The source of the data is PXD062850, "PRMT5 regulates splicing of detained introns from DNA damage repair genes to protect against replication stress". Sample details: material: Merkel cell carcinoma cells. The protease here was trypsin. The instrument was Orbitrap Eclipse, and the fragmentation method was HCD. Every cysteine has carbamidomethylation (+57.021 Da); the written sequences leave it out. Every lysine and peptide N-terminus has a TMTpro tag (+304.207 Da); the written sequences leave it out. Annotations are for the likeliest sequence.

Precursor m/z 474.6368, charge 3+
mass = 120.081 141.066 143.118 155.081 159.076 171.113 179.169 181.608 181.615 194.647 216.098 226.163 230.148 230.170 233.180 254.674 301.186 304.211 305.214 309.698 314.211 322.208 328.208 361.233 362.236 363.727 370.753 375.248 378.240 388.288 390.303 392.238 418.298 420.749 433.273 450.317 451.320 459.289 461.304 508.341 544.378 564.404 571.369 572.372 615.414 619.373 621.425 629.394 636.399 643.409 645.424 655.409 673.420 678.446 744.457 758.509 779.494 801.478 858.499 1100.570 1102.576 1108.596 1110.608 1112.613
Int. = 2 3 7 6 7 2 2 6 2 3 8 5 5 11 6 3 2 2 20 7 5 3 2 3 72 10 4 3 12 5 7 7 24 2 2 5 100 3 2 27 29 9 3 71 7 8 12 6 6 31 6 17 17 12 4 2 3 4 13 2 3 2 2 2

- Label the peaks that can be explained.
  451.320 [y1+], 226.163 [y1++], 564.404 [y2+], 621.425 [y3+], 678.446 [y4+], 779.494 [y5+], 362.236 [b1+], 459.289 [b2+], 572.372 [b3+], 643.409 [b4+], 744.457 [b5+], 801.478 [b6+], 858.499 [b7+], 544.378 [a3+], 615.414 [a4+], 141.066 [int(TG-H2O)], 143.118 [int(GI-CO)], 159.076 [int(TG)], 171.113 [int(GI)], 216.098 [int(TGG)], 305.214 [cleaved tag]

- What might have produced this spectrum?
  GPLATGGIK
Confidence: confident
Close rivals: -

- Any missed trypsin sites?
  No site was missed.

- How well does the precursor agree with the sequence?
  The expected m/z is 474.6372, making the error -0.9 ppm.

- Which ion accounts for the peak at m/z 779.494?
  What appears at m/z 779.494 is y5+, namely the last 5 residues (TGGIK), charge 1+.